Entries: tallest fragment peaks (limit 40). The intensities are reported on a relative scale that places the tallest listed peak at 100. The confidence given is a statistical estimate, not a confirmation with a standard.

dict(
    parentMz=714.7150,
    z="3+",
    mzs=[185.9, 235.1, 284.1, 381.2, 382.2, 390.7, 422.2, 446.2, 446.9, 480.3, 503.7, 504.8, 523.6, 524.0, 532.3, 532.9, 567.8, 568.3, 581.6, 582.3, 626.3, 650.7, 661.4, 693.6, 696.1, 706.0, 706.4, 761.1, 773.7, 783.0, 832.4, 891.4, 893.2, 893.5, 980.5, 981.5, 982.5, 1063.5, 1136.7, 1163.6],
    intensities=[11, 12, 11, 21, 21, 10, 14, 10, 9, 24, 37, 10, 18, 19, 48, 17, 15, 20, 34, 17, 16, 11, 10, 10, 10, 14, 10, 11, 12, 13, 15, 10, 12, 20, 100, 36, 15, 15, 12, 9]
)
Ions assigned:
381.2: y3+
422.2: b3+
446.2: b8++ or b13+++
480.3: y4+
503.7: b9++
532.3: b10++
581.6: b11++
626.3: y12++
706.4: b6+
832.4: b16++
891.4: b8+
893.5: y8+
980.5: y9+
981.5: y9+ iso1
1063.5: b10+
1136.7: y11+
Ranked matches:
1. [Carbamidomethyl]-KVHVGQGQDGVSSINVVYAK (60%)
2. K[Carbamidomethyl]VHVGQGQDGVSSINVVYAK (20%)
3. KVH[Carbamidomethyl]VGQGQDGVSSINVVYAK (5%)
Source protein: Jacalin-related lectin 33 (JAL33, O04311)
Species: Arabidopsis thaliana
Observed mass: 2141.123 Da

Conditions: Sample: Arabidopsis thaliana. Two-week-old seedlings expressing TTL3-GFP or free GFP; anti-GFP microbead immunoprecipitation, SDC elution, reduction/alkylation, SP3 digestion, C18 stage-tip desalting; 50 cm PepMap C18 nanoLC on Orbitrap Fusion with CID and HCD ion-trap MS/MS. Experimental condition: material: seedlings (2-week-old); extract: anti-GFP immunoprecipitate. Enzyme: trypsin. MS used: Orbitrap Fusion. Fragment m/z values are accurate only to about 0.5.